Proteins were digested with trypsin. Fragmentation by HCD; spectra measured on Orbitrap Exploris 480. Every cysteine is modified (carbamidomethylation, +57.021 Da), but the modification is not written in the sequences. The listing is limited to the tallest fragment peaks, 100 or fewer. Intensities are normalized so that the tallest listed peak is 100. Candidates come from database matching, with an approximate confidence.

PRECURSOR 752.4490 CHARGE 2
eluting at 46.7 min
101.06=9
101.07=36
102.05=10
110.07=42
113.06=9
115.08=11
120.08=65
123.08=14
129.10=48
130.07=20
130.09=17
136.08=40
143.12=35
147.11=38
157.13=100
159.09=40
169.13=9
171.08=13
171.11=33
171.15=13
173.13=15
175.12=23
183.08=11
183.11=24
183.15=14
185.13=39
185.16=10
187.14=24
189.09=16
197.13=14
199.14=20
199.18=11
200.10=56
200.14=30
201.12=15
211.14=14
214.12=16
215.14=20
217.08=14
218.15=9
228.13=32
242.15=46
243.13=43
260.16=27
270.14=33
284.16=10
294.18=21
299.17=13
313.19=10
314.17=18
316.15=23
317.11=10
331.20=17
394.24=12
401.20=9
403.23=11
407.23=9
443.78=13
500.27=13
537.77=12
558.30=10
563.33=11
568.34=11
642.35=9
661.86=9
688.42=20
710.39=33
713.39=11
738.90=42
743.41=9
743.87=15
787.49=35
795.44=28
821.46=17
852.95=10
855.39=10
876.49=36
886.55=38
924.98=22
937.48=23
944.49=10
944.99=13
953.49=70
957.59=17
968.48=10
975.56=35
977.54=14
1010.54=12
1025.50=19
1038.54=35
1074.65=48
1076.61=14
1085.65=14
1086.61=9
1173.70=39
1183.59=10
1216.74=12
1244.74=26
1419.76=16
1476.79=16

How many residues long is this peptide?
The peptide has 14 residues.

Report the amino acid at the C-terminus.
Leucine or isoleucine, symbol L/I.

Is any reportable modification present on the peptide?
The answer is no.

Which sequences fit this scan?
TSVPLIHQVVVAQL (confidence 99%)

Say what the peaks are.
101.07 is Imm-Q | 110.07 is Imm-H | 171.08 is b2-H2O | 189.09 is b2 | 242.15 is y2-H2O | 243.13 is y2-NH3 | 260.16 is y2 | 270.14 is b3-H2O | 313.19 is y3-H2O | 314.17 is y3-NH3 | 331.20 is y3 | 876.49 is b8 | 975.56 is b9 | 1173.70 is b11 | 1216.74 is y11 | 1244.74 is b12

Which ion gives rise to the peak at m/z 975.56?
What appears at m/z 975.56 is b9, namely the first 9 residues (TSVPLIHQV), charge 1+.